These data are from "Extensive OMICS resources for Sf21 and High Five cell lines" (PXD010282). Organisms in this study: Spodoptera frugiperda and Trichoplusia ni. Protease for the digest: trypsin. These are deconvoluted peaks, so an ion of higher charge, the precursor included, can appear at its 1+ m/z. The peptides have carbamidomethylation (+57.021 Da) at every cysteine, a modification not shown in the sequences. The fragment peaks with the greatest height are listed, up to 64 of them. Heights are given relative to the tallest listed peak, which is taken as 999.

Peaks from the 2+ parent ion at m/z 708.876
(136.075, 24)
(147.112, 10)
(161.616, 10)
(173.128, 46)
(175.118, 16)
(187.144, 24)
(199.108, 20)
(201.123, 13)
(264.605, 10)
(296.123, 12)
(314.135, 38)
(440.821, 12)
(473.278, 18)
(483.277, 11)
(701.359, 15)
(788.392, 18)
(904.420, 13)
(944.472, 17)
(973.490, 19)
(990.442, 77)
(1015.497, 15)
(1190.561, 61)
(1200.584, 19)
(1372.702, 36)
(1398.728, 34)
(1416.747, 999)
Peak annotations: 175.118 y1, 473.278 y4, 973.490 y8, 201.123 b2, 944.472 b8, 1015.497 b9, 173.128 a2, 1416.747 parent
Top hit: TVSREELEALNR (0.90)
Bond coverage: 5 of 11; Measured neutral mass: 1415.737 Da; Order not shown by the fragments: T1-V2, S3-R4, E5-E8, L10-N11